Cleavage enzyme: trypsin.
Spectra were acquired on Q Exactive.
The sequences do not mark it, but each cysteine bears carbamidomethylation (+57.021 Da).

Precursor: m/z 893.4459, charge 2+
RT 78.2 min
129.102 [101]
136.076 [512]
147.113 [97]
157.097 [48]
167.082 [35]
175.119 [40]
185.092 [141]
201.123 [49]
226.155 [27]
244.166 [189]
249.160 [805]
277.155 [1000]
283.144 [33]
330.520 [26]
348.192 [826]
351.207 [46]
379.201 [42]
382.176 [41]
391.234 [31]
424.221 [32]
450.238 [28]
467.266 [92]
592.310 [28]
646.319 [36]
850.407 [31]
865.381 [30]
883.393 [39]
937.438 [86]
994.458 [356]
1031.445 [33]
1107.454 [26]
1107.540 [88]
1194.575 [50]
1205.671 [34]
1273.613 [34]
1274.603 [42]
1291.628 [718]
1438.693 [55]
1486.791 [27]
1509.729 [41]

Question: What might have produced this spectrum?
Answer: YIAFPSIGSGSNNSFPK
Confidence in the match: 99%

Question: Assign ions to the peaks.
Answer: 277.155 [b2] | 348.192 [b3] | 249.160 [a2] | 1291.628 [y13] | 136.076 [imm(Y)] | 994.458 [y10] | 244.166 [y2] | 185.092 [PS internal] | 129.102 [y1-H2O] | 147.113 [y1] | 1107.540 [y11] | 937.438 [y9] | 1438.693 [y14] | 1194.575 [b12] | 201.123 [SI internal] | 157.097 [PS-CO internal] | 1274.603 [y13-NH3] | 1509.729 [y15] | 646.319 [y13^2] | 167.082 [PS-H2O internal] | 1273.613 [y13-H2O] | 850.407 [y8] | 391.234 [y3] | 592.310 [b5] | 226.155 [y2-H2O]

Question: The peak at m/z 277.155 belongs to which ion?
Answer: m/z 277.155 is b2: the first 2 residues (YI), charge 1+.